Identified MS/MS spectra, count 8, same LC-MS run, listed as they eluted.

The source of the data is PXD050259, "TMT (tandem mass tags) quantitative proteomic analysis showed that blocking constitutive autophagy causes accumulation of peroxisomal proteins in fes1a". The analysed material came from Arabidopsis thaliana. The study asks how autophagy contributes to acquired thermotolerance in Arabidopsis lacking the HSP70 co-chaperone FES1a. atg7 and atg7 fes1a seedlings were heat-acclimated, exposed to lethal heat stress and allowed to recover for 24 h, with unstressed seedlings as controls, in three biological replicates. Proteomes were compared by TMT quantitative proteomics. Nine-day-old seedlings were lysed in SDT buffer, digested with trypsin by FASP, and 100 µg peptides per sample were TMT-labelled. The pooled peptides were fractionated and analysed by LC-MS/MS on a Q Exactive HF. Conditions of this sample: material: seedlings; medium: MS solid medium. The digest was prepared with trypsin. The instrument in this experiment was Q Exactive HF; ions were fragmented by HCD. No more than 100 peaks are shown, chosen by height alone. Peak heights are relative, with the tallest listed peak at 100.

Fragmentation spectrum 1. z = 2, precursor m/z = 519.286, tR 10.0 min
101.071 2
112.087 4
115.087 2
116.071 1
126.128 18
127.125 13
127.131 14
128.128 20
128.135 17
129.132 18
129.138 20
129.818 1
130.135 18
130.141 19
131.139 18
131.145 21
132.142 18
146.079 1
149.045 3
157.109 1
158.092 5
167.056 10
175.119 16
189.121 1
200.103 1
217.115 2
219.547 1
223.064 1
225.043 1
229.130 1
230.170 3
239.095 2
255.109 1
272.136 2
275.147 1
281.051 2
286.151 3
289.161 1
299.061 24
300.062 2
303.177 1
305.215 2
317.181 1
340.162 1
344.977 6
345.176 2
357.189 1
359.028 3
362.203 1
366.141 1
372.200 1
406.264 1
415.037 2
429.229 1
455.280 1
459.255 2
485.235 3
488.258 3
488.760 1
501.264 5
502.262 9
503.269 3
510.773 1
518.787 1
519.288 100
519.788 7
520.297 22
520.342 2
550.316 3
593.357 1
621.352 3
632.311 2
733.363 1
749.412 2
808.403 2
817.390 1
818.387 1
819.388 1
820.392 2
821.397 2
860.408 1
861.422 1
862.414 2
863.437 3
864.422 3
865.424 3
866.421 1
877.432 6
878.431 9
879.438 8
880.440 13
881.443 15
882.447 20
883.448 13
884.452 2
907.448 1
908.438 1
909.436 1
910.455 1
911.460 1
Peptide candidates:
1. (tmtpro)-TSGAQNR (prob. 0.99)
Annotation: 101.071 = immonium Q | 112.087 = immonium R-NH3 | 126.128 = reporter | 127.125 = reporter | 127.131 = reporter | 128.128 = reporter | 128.135 = reporter | 129.132 = reporter | 129.138 = reporter | 130.135 = reporter | 130.141 = reporter | 131.139 = reporter | 131.145 = reporter | 132.142 = reporter | 157.109 = y1-H2O | 158.092 = y1-NH3 | 175.119 = y1 | 272.136 = y2-NH3 | 289.161 = y2 | 305.215 = tag ion | 406.264 = b1 | 488.258 = y4 | 510.773 = parent-NH3(2+) | 519.288 = parent(2+) | 519.788 = parent(2+) M+1 | 550.316 = b3 | 593.357 = a4 | 621.352 = b4 | 632.311 = y6 | 749.412 = b5

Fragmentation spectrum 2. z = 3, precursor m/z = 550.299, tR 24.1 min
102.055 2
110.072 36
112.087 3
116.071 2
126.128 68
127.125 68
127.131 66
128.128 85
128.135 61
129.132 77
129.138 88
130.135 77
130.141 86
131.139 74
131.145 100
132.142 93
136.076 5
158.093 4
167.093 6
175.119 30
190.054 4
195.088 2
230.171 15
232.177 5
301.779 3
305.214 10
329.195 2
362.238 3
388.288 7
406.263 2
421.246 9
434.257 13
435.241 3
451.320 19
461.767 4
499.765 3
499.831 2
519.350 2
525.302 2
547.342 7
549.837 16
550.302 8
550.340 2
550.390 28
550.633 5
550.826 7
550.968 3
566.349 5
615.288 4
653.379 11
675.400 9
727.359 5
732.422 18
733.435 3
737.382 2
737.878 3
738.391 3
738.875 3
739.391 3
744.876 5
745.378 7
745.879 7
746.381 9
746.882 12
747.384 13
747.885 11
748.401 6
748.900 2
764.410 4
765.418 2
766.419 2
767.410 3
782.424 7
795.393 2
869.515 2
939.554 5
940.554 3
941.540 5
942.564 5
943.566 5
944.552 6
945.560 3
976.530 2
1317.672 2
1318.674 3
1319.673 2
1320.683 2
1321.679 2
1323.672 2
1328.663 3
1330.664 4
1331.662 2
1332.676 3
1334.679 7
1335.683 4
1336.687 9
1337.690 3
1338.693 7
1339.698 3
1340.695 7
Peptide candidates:
1. (tmtpro)-GYSDEK(tmtpro)ADR (prob. 0.90)
Annotation: 102.055 = immonium E | 112.087 = immonium R-NH3 | 126.128 = reporter | 127.125 = reporter | 127.131 = reporter | 128.128 = reporter | 128.135 = reporter | 129.132 = reporter | 129.138 = reporter | 130.135 = reporter | 130.141 = reporter | 131.139 = reporter | 131.145 = reporter | 132.142 = reporter | 136.076 = immonium Y | 158.093 = y1-NH3 | 175.119 = y1 | 305.214 = tag ion | 362.238 = b1 | 461.767 = y5(2+) | 525.302 = b2 | 550.302 = parent(3+) | 550.633 = parent(3+) M+1 | 550.968 = parent(3+) M+2 | 727.359 = b4 | 737.878 = b8(2+)
Probably mixed in: (tmtpro)-EIQGHESDK(tmtpro) [z=3] - 451.320 = y1 | 547.342 = b2 | 566.349 = y2 | 653.379 = y3 | 675.400 = b3 | 732.422 = b4 | 782.424 = y4

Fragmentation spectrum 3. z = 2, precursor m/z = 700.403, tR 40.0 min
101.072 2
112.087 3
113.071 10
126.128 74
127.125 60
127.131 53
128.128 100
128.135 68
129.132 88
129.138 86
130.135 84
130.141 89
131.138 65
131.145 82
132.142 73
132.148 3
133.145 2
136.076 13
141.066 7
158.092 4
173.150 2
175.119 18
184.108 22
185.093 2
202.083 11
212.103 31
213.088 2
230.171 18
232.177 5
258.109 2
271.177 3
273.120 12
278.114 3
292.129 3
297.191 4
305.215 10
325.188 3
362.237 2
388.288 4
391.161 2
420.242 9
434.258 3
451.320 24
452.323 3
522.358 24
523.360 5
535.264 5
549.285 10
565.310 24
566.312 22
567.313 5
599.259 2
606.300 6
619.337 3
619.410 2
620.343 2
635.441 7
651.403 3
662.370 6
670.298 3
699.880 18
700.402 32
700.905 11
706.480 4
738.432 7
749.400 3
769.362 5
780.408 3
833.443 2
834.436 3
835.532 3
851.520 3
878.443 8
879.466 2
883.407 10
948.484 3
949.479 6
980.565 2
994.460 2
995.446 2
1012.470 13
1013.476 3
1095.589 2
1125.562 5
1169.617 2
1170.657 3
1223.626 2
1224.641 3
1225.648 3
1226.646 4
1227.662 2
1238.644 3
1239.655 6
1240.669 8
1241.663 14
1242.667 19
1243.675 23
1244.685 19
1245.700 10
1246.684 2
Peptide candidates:
1. (tmtpro)-DELSEAK(tmtpro) (prob. 0.99)
Annotation: 126.128 = reporter | 127.125 = reporter | 127.131 = reporter | 128.128 = reporter | 128.135 = reporter | 129.132 = reporter | 129.138 = reporter | 130.135 = reporter | 130.141 = reporter | 131.138 = reporter | 131.145 = reporter | 132.142 = reporter | 132.148 = reporter | 133.145 = reporter | 305.215 = tag ion | 420.242 = b1 | 451.320 = y1 | 452.323 = y1 M+1 | 522.358 = y2 | 523.360 = y2 M+1 | 549.285 = b2 | 651.403 = y3 | 662.370 = b3 | 700.402 = parent(2+) | 700.905 = parent(2+) M+1 | 738.432 = y4 | 749.400 = b4 | 851.520 = y5 | 878.443 = b5 | 949.479 = b6 | 980.565 = y6

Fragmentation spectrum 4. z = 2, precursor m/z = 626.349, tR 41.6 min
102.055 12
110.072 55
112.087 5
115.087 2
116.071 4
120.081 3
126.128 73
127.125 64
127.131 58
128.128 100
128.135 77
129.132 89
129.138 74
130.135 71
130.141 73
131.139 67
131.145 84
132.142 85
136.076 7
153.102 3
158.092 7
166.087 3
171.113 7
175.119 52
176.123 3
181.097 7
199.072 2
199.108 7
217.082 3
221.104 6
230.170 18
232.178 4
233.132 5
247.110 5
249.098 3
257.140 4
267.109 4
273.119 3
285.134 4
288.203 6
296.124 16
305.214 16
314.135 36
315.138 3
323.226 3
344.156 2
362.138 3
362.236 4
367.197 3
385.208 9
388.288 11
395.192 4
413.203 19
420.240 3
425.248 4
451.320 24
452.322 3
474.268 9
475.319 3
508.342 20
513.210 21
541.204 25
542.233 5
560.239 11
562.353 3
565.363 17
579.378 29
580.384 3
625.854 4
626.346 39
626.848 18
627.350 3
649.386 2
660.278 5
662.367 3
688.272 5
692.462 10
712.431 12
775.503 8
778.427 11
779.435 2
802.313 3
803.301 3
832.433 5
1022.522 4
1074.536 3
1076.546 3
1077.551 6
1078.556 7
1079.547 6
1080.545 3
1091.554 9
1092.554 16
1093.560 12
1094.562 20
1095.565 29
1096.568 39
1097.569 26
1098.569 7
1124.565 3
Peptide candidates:
1. (tmtpro)-GLSSEIADR (prob. 0.90)
Annotation: 102.055 = immonium E | 112.087 = immonium R-NH3 | 126.128 = reporter | 127.125 = reporter | 127.131 = reporter | 128.128 = reporter | 128.135 = reporter | 129.132 = reporter | 129.138 = reporter | 130.135 = reporter | 130.141 = reporter | 131.139 = reporter | 131.145 = reporter | 132.142 = reporter | 158.092 = y1-NH3 | 175.119 = y1 | 176.123 = y1 M+1 | 273.119 = y2-NH3 | 305.214 = tag ion | 344.156 = y3-NH3 | 362.236 = b1 | 474.268 = y4 | 475.319 = b2 | 562.353 = b3 | 626.346 = parent(2+) | 626.848 = parent(2+) M+1 | 627.350 = parent(2+) M+2 | 649.386 = b4 | 778.427 = b5 | 779.435 = b5 M+1

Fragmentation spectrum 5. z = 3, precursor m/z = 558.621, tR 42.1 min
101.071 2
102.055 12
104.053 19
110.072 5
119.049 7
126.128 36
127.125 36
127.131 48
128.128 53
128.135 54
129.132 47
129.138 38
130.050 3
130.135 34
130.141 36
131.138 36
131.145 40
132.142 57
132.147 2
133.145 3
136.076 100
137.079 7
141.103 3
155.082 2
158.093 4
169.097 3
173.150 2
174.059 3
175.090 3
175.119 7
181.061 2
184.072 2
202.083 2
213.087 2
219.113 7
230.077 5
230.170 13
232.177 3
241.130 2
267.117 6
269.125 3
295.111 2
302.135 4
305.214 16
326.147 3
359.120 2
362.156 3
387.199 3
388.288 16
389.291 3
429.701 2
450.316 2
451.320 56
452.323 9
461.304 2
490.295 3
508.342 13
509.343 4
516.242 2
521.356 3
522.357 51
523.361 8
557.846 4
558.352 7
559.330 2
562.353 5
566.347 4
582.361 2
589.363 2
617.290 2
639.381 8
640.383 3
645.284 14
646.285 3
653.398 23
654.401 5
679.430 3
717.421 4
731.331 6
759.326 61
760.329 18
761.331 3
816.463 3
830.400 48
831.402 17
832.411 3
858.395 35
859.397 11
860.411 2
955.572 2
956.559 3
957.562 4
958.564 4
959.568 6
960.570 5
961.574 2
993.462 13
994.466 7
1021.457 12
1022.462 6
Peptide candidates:
1. (ac)-STREENVYMAK(tmtpro) (prob. 0.99)
Annotation: 102.055 = a1 | 104.053 = immonium M | 126.128 = reporter | 127.125 = reporter | 127.131 = reporter | 128.128 = reporter | 128.135 = reporter | 129.132 = reporter | 129.138 = reporter | 130.135 = reporter | 130.141 = reporter | 131.138 = reporter | 131.145 = reporter | 132.142 = reporter | 132.147 = reporter | 133.145 = reporter | 136.076 = immonium Y | 137.079 = immonium Y M+1 | 213.087 = b2-H2O | 267.117 = int(YM-CO) | 295.111 = int(YM) | 305.214 = tag ion | 387.199 = b3 | 429.701 = b7(2+) | 451.320 = y1 | 452.323 = y1 M+1 | 516.242 = b4 | 522.357 = y2 | 523.361 = y2 M+1 | 617.290 = a5 | 645.284 = b5 | 646.285 = b5 M+1 | 653.398 = y3 | 654.401 = y3 M+1 | 731.331 = a6 | 759.326 = b6 | 760.329 = b6 M+1 | 761.331 = b6 M+2 | 816.463 = y4 | 830.400 = a7 | 831.402 = a7 M+1 | 832.411 = a7 M+2 | 858.395 = b7 | 859.397 = b7 M+1 | 993.462 = a8 | 994.466 = a8 M+1 | 1021.457 = b8 | 1022.462 = b8 M+1

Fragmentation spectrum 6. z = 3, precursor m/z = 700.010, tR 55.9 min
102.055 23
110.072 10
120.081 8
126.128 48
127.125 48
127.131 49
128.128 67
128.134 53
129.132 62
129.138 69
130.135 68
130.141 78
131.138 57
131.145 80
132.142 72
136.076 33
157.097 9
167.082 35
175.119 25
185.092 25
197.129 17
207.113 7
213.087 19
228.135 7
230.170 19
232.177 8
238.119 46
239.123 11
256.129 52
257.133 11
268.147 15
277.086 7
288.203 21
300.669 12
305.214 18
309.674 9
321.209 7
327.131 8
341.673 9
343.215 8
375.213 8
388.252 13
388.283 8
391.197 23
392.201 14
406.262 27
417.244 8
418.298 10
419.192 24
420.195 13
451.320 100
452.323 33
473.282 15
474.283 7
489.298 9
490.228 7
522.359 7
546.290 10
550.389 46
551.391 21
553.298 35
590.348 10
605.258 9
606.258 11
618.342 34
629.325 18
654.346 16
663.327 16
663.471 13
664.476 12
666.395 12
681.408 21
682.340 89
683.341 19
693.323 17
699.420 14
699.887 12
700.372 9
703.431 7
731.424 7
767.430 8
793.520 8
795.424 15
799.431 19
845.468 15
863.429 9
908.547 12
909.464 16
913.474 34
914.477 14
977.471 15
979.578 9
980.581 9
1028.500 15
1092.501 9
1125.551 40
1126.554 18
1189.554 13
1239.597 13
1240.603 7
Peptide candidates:
1. (tmtpro)-TM(ox)EINPDNGIM(ox)EELR (prob. 0.99)
Annotation: 102.055 = immonium E | 126.128 = reporter | 127.125 = reporter | 127.131 = reporter | 128.128 = reporter | 128.134 = reporter | 129.132 = reporter | 129.138 = reporter | 130.135 = reporter | 130.141 = reporter | 131.138 = reporter | 131.145 = reporter | 132.142 = reporter | 175.119 = y1 | 288.203 = y2 | 305.214 = tag ion | 327.131 = int(NPD) | 406.262 = b1 | 417.244 = y3 | 489.298 = b2-CH4SO | 546.290 = y4 | 553.298 = b2 | 618.342 = b3-CH4SO | 629.325 = y5-CH4SO | 654.346 = a3 | 682.340 = b3 | 683.341 = b3 M+1 | 693.323 = y5 | 731.424 = b4-CH4SO | 767.430 = a4 | 795.424 = b4 | 799.431 = y7-CH4SO | 845.468 = b5-CH4SO | 863.429 = y7 | 909.464 = b5 | 913.474 = y8-CH4SO | 914.477 = y8-CH4SO M+1 | 977.471 = y8 | 1028.500 = y9-CH4SO | 1092.501 = y9 | 1125.551 = y10-CH4SO | 1126.554 = y10-CH4SO M+1 | 1189.554 = y10 | 1239.597 = y11-CH4SO | 1240.603 = y11-CH4SO M+1

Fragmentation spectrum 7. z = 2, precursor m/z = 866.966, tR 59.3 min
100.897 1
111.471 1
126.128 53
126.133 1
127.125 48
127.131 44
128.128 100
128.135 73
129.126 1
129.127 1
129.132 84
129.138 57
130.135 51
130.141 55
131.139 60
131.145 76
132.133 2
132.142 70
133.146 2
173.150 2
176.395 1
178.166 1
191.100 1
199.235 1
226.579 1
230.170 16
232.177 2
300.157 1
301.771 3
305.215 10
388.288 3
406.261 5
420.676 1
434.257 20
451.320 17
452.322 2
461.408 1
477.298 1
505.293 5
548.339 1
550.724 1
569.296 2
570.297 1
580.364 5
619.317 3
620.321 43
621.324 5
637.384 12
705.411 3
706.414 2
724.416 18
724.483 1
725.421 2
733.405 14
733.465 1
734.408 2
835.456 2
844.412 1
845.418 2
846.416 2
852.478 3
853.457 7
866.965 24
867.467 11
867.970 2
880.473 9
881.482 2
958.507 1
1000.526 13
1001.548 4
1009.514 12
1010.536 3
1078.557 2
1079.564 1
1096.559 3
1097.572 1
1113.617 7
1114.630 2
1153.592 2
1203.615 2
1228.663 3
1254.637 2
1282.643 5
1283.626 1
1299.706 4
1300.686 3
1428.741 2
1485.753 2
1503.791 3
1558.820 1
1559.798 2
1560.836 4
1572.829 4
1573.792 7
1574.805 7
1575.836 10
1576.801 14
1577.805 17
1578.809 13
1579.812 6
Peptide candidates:
1. (tmtpro)-EADIFESGEK(tmtpro) (prob. 0.99)
Annotation: 126.128 = reporter | 126.133 = reporter | 127.125 = reporter | 127.131 = reporter | 128.128 = reporter | 128.135 = reporter | 129.126 = reporter | 129.127 = reporter | 129.132 = reporter | 129.138 = reporter | 130.135 = reporter | 130.141 = reporter | 131.139 = reporter | 131.145 = reporter | 132.133 = reporter | 132.142 = reporter | 133.146 = reporter | 300.157 = int(ADI) | 305.215 = tag ion | 406.261 = a1 | 434.257 = b1 | 451.320 = y1 | 452.322 = y1 M+1 | 477.298 = a2 | 505.293 = b2 | 580.364 = y2 | 620.321 = b3 | 621.324 = b3 M+1 | 637.384 = y3 | 705.411 = a4 | 706.414 = a4 M+1 | 724.416 = y4 | 725.421 = y4 M+1 | 733.405 = b4 | 734.408 = b4 M+1 | 835.456 = y5-H2O | 852.478 = a5 | 853.457 = y5 | 866.965 = parent(2+) | 867.467 = parent(2+) M+1 | 867.970 = parent(2+) M+2 | 880.473 = b5 | 881.482 = b5 M+1 | 1000.526 = y6 | 1009.514 = b6 | 1096.559 = b7 | 1097.572 = b7 M+1 | 1113.617 = y7 | 1114.630 = y7 M+1 | 1282.643 = y9-NH3

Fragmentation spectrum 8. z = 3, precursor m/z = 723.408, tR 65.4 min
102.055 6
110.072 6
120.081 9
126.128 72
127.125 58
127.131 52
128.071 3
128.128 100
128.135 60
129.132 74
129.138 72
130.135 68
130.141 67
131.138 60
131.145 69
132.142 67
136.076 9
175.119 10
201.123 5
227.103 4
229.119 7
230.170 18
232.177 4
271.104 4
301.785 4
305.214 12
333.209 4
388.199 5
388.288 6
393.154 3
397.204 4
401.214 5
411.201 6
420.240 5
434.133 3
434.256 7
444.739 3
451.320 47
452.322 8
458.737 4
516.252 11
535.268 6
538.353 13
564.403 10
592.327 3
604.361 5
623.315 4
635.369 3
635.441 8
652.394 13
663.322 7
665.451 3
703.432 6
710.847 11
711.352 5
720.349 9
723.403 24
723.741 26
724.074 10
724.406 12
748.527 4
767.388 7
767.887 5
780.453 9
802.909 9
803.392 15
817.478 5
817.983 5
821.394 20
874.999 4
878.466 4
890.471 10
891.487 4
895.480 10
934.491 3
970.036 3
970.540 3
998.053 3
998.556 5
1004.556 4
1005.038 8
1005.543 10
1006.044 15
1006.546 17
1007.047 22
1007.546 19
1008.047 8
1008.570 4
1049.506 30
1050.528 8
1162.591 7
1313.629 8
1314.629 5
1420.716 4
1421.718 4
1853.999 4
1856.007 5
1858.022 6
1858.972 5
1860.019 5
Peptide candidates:
1. (tmtpro)-DDATREEAVELALK(tmtpro) (prob. 0.99)
Annotation: 102.055 = immonium E | 126.128 = reporter | 127.125 = reporter | 127.131 = reporter | 128.128 = reporter | 128.135 = reporter | 129.132 = reporter | 129.138 = reporter | 130.135 = reporter | 130.141 = reporter | 131.138 = reporter | 131.145 = reporter | 132.142 = reporter | 305.214 = tag ion | 420.240 = b1 | 451.320 = y1 | 452.322 = y1 M+1 | 535.268 = b2 | 564.403 = y2 | 635.441 = y3 | 710.847 = b10(2+) | 711.352 = b10(2+) M+1 | 723.403 = parent(3+) | 723.741 = parent(3+) M+1 | 724.074 = parent(3+) M+2 | 724.406 = parent(3+) M+3 | 748.527 = y4 | 767.388 = b11(2+) | 767.887 = b11(2+) M+1 | 802.909 = b12(2+) | 817.478 = y12(2+) | 817.983 = y12(2+) M+1 | 874.999 = y13(2+)
Probably mixed in: (tmtpro)-ENDGTIDLIDGANSK(tmtpro) [z=3] - 538.353 = y2 | 652.394 = y3 | 663.322 = b3 | 720.349 = b4 | 780.453 = y5 | 821.394 = b5 | 895.480 = y6 | 1008.570 = y7 | 1049.506 = b7 | 1162.591 = b8